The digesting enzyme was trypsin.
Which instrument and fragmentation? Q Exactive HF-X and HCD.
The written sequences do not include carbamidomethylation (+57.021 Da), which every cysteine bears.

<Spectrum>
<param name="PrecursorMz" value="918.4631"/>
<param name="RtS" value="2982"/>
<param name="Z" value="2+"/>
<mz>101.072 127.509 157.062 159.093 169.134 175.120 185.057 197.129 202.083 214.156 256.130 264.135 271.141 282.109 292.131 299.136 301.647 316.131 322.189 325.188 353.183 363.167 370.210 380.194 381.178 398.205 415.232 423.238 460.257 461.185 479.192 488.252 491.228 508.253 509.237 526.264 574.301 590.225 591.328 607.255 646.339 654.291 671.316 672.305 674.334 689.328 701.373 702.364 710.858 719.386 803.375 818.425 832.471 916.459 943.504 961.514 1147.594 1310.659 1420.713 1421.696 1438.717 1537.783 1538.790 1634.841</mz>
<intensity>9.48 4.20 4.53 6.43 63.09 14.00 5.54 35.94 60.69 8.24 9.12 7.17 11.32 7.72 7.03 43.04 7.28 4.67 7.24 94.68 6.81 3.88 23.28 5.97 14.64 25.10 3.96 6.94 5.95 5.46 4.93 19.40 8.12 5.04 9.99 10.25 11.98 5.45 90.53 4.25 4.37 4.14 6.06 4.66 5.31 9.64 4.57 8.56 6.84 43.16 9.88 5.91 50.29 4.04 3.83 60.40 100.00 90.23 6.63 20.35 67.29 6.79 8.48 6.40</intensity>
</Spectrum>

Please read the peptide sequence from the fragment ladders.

The precursor m/z of 918.4631 at charge 2+ translates to a neutral mass of 1834.912 Da.

Starting from water plus a proton (19.018), the y series reads from the C-terminus:
y1 175.120: +156.102 = R
y2 322.189: +147.069 = F
y3 423.238: +101.049 = T
y5 591.328: +168.090 = a gap that may be A + P (this step gives no order)
y6 719.386: +128.058 = Q
y7 832.471: +113.085 = L/I
y8 961.514: +129.043 = E
y9 1147.594: +186.080 = W
y10 1310.659: +163.065 = Y
y11 1438.717: +128.058 = Q
y12 1537.783: +99.066 = V
y13 1634.841: +97.058 = P
From the end of the y ladder to the whole peptide (MH+): 201.08 = a gap that may be N + S (this step gives no order)

b series read N-terminus first; origin at a proton (1.007):
b2 202.083: +201.076 = a gap that may be N + S (this step gives no order)
b3 299.136: +97.053 = P
b4 398.205: +99.069 = V
b5 526.264: +128.059 = Q
b6 689.328: +163.064 = Y

Reading, N- to C-terminus: <gap 201.076>PVQYWELQ<gap 168.090>TFR (unresolved stretches are given as masses). I and L are not distinguished.

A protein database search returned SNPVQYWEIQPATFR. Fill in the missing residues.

Gap 201.076 -> SN (201.075)
Gap 168.090 -> PA (168.090)
The whole peptide comes to 1834.900 Da, against 1834.912 measured.

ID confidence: fairly confident, 90%
Labelled peaks: 1147.59 y9, 325.19 internal PVQ, 591.33 y5, 1310.66 y10, 1438.72 y11, 169.13 internal PV-CO, 202.08 b2, 961.51 y8, 832.47 y7, 719.39 y6, 299.14 b3, 197.13 internal PV, 398.21 b4, 370.21 a4, 1421.70 y11-NH3, 488.25 internal PVQY, 381.18 b4-NH3, 175.12 y1, 574.30 y9++, 271.14 a3, 526.26 b5, 509.24 b5-NH3, 803.38 internal PVQYWE, 689.33 b6, 101.07 Q immonium, 702.36 y6-NH3, 1538.79 y12 M+1, 282.11 b3-NH3, 322.19 y2, 264.14 internal QY-CO, 292.13 internal QY, 423.24 y3, 710.86 y11-H2O++, 1537.78 y12, 1420.71 y11-H2O, 159.09 W immonium, 1634.84 y13, 671.32 b6-H2O, 380.19 b4-H2O, 185.06 b2-NH3, 461.19 internal YWE-H2O, 674.33 internal PVQYW, 508.25 b5-H2O, 479.19 internal YWE, 316.13 internal WE, 672.31 b6-NH3, 701.37 y6-H2O, 607.26 internal QYWE, 943.50 y8-H2O